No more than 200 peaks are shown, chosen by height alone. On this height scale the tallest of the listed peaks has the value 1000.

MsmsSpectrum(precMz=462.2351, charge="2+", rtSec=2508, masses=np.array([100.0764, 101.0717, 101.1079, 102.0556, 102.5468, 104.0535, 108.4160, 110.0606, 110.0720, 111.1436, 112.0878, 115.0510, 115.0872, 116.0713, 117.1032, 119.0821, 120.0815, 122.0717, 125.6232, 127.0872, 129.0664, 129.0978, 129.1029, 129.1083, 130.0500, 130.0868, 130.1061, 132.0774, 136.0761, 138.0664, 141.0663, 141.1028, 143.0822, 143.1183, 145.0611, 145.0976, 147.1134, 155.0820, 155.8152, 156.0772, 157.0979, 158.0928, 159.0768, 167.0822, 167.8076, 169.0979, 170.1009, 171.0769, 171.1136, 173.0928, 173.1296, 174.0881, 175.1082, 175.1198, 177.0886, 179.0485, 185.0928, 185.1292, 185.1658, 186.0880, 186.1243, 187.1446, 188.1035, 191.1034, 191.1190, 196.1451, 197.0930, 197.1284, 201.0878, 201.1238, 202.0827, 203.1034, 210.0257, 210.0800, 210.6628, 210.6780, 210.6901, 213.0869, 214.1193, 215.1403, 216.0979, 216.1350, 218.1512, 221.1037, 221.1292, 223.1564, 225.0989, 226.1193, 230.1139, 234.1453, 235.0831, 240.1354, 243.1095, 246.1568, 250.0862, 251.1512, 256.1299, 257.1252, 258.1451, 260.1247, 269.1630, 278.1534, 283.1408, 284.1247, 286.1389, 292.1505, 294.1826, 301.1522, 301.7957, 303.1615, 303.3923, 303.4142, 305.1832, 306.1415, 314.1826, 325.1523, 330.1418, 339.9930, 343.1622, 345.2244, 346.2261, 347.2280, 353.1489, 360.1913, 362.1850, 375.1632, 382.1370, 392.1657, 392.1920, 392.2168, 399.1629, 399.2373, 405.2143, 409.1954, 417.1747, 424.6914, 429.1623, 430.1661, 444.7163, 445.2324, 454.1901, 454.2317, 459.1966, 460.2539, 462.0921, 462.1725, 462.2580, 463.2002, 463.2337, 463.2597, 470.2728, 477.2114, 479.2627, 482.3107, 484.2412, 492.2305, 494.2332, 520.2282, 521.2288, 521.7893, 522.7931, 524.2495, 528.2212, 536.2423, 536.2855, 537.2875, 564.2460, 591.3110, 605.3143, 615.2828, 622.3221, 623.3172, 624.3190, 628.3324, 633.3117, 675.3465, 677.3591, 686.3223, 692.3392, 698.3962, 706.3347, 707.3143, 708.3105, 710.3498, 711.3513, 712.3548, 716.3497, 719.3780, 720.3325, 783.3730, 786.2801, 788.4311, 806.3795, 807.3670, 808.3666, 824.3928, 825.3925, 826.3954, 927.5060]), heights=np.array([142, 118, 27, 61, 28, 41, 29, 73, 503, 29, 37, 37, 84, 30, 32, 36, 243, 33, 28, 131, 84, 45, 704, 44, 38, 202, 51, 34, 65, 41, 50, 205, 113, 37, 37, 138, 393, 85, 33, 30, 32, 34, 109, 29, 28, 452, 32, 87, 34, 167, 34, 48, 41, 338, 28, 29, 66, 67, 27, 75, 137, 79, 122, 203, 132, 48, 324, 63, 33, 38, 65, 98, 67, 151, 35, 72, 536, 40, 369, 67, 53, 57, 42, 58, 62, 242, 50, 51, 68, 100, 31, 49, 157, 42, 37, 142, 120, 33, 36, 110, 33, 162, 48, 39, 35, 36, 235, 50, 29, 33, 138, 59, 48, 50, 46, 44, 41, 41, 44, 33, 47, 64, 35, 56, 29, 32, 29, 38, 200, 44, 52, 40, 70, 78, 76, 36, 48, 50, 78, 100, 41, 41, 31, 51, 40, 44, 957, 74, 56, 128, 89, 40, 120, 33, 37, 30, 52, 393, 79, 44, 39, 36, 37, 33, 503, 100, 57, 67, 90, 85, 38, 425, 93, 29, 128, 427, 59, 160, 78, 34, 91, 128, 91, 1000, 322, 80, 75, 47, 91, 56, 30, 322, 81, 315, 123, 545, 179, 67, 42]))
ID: VNSSGGQFK
ID confidence: high
Not ruled out: none close
Modifications: none
Monoisotopic mass: 922.4508 Da
Explained intensity: 34%
Protein: Muscle-specific protein 20 (Mp20, P14318)
Precursor neutral mass: 922.456 Da
Order not fixed by the main ion series: G6-Q7
Peak annotations: y7 at 710.3498, y1-H2O at 129.1029, y8 at 824.3928, y5 at 536.2855, y6 at 623.3172, y1 at 147.1134, b2 at 214.1193, b2-NH3 at 197.0930, y7 isotope at 711.3513, y8-NH3 at 807.3670, Imm-F at 120.0815, y2 at 294.1826, y1-NH3 at 130.0868, y8 isotope at 825.3925, int. GGQ at 243.1095, a2 at 186.1243, y8-NH3 isotope at 808.3666, y4 at 479.2627, Imm-Q at 101.0717, y5 isotope at 537.2875, y6 isotope at 624.3190, y8-H2O at 806.3795, y7 2nd isotope at 712.3548, y7-H2O at 692.3392, y3-NH3 at 405.2143, y8 2nd isotope at 826.3954, int. SGG at 202.0827, b3 at 301.1522, y4^2 at 240.1354, b3-H2O at 283.1408, int. SGGQ at 330.1418, b3-NH3 at 284.1247, Imm-K at 101.1079

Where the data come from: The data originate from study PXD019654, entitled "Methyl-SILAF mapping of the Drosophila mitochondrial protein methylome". Sample origin: Drosophila melanogaster. Digest: trypsin. Fragmentation technique: HCD.